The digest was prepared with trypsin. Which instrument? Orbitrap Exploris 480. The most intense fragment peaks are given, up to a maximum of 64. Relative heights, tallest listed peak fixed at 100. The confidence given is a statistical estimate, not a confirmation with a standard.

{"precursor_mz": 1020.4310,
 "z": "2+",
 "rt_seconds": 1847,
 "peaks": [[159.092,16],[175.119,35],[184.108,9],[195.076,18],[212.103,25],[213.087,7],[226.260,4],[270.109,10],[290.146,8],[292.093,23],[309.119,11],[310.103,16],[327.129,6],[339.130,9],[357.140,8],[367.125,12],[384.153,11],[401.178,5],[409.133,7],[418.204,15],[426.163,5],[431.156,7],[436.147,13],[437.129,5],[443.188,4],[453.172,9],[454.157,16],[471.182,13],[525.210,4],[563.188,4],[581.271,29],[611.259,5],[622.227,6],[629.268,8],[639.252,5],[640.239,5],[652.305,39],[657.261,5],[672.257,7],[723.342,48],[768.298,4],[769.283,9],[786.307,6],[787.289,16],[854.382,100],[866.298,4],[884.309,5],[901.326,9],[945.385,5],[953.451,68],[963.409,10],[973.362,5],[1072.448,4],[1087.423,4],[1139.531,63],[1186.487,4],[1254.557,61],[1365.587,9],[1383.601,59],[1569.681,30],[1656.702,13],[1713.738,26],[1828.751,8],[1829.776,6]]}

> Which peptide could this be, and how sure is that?
NPDGSWEDWVMAAYQDR
Assignment confidence: almost certain
Other possibilities: none close

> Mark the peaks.
175.119: y1 +R, 290.146: y2 +D, 418.204: y3 +Q, 581.271: y4 +Y, 652.305: y5 +A, 723.342: y6 +A, 854.382: y7 +M, 953.451: y8 +V, 1139.531: y9 +W, 1254.557: y10 +D, 1383.601: y11 +E, 1569.681: y12 +W, 1656.702: y13 +S, 1713.738: y14 +G, 1828.751: y15 +D, 963.409: y16(2+) +P, 212.103: b2 +NP, 327.129: b3 +D, 384.153: b4 +G, 471.182: b5 +S, 657.261: b6 +W, 786.307: b7 +E, 901.326: b8 +D, 1186.487: b10 +WV, 401.178: y3-NH3, 1365.587: y11-H2O, 195.076: b2-NH3, 309.119: b3-H2O, 310.103: b3-NH3, 367.125: b4-NH3, 453.172: b5-H2O, 454.157: b5-NH3, 639.252: b6-H2O, 640.239: b6-NH3, 768.298: b7-H2O, 769.283: b7-NH3, 884.309: b8-NH3, 184.108: a2, 443.188: a5, 629.268: a6, 213.087: internal PD, 270.109: internal PDG, 357.140: internal PDGS, 431.156: internal WED, 159.092: immonium W

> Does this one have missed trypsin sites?
Missed cleavages: none.